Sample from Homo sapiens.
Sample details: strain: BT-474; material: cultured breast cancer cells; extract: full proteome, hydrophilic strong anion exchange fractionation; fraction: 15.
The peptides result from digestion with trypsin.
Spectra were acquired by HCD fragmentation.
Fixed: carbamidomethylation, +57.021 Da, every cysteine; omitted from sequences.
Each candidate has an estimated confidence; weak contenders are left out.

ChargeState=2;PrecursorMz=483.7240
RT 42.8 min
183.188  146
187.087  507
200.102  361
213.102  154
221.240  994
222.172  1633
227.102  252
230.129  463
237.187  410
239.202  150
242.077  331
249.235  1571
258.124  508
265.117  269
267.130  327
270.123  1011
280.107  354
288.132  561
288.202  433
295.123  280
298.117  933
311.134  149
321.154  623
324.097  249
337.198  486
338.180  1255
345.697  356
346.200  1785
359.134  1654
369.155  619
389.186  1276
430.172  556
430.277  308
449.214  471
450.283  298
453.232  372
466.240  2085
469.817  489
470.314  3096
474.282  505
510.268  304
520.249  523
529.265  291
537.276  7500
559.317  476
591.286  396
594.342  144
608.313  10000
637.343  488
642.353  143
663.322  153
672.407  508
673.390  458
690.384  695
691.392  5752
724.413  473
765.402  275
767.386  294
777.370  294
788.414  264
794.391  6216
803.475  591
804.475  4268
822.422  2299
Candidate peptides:
* [+43.0058]-EWAAQYR (99%)
Modified residues: carbamylation on the N-terminus
Intensity explained: 48%
Cleavages seen: 5 of 6
Protein's organism: Homo sapiens
Measured neutral mass: 965.433 Da
Order taken from the database: Y6-R7
Peak identities:
y2 +YR	338.18
y3 +Q	466.24
y4 +A	537.28
y5 +A	608.31
y6 +W	794.39
b2 +[+43.0058]-EW	359.13
b3 +A	430.17
y2-NH3	321.15
y3-NH3	449.21
y4-NH3	520.25
y5-NH3	591.29
y6-NH3	777.37
y6-NH3++	389.19
int. AQ	200.10
int. WA-CO	230.13
int. WA	258.12